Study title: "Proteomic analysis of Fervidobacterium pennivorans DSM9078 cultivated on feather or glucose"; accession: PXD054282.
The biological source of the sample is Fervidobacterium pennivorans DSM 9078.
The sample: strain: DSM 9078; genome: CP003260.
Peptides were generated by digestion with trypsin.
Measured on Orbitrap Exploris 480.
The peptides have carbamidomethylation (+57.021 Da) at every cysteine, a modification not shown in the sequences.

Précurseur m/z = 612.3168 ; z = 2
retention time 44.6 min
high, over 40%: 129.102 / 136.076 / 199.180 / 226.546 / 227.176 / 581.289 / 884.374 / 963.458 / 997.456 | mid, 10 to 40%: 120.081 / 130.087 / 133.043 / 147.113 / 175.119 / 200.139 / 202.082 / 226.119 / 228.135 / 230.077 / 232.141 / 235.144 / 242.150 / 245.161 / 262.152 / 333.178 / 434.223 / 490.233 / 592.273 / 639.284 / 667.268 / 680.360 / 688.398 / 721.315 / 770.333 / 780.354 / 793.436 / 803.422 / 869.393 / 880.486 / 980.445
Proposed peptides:
* ILIYESQDSR 0.99
Chemical formula: C53H86N14O19
Share of listed intensity explained: 30%
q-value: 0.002
Source protein: Rad50/SbcC-type AAA domain-containing protein (Ferpe_1483, H9UDF9)
Protein positions: 315-324
Protein's organism: Fervidobacterium pennivorans
Order taken from the database: S6-D8
Peak assignments: 136.076 [Y immonium]; 175.119 [y1]; 199.180 [a2]; 227.176 [b2]; 262.152 [y2]; 490.233 [y8-H2O 2+]; 592.273 [y5]; 721.315 [y6]; 884.374 [y7]; 980.445 [y8-NH3]; 997.456 [y8]